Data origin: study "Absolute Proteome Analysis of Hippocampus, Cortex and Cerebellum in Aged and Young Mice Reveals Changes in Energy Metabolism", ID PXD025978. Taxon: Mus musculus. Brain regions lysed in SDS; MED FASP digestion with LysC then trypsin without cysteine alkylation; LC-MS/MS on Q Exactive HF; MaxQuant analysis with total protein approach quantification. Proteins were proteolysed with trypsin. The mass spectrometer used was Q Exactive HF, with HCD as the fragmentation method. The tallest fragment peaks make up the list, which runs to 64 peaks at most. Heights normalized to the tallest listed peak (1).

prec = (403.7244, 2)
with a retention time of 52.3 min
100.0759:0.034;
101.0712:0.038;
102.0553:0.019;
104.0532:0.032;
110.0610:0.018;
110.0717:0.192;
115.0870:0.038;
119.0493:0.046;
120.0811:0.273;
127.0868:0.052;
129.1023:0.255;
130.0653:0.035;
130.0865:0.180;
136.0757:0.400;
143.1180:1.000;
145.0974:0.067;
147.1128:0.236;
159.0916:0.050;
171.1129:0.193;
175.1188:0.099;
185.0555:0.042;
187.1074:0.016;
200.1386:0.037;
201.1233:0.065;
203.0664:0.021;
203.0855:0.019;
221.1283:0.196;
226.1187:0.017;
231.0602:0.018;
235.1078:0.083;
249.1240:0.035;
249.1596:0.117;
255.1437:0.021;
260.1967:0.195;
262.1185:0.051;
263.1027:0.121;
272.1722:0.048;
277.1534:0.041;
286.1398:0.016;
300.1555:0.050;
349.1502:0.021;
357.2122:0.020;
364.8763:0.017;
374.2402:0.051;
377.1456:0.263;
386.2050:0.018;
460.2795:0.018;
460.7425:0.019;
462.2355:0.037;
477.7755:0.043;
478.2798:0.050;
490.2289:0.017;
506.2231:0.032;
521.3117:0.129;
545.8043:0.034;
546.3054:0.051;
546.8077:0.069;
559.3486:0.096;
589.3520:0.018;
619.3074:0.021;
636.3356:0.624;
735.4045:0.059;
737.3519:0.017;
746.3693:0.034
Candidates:
  AVDFNIK | 99%
Mods: none; Theoretical neutral mass: 805.4334 Da; Matched intensity: 61%; Backbone bonds with an ion: 6 of 6; Organism: Mus musculus; Measured neutral mass: 805.434 Da; Stretches of unproven order: none
Assignments:
mz,ion
120.0811,Imm-F
129.1023,y1-H2O
130.0865,y1-NH3
143.1180,a2
147.1128,y1
171.1129,b2
235.1078,int. DF-CO
260.1967,y2
262.1185,int. FN
263.1027,int. DF
286.1398,b3
357.2122,y3-NH3
374.2402,y3
377.1456,int. DFN
490.2289,int. DFNI
521.3117,y4
619.3074,y5-NH3
636.3356,y5
735.4045,y6